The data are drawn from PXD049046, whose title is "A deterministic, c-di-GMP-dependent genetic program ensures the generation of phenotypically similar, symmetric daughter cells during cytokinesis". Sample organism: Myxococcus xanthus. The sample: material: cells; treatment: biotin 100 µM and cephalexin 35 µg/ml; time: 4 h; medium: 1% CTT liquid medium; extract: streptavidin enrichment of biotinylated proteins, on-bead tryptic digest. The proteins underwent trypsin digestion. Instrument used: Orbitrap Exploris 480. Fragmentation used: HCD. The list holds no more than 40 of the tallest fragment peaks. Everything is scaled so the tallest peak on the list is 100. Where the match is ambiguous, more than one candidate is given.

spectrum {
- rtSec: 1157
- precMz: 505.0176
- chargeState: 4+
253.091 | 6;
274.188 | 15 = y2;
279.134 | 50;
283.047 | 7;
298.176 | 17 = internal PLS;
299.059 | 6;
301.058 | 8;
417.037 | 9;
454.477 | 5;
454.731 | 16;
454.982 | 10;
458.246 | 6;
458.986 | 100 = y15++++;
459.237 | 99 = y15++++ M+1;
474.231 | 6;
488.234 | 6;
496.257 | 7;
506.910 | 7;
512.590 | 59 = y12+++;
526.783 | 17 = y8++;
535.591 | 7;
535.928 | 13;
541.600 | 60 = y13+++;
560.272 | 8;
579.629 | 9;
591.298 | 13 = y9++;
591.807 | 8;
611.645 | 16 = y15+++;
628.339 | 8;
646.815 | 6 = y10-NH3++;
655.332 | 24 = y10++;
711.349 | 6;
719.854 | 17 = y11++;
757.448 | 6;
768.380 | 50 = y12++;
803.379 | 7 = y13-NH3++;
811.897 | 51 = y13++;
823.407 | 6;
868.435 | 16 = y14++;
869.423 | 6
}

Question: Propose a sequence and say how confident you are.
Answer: LAPLSPEQEHNLREEVR
Conf.: high, 99%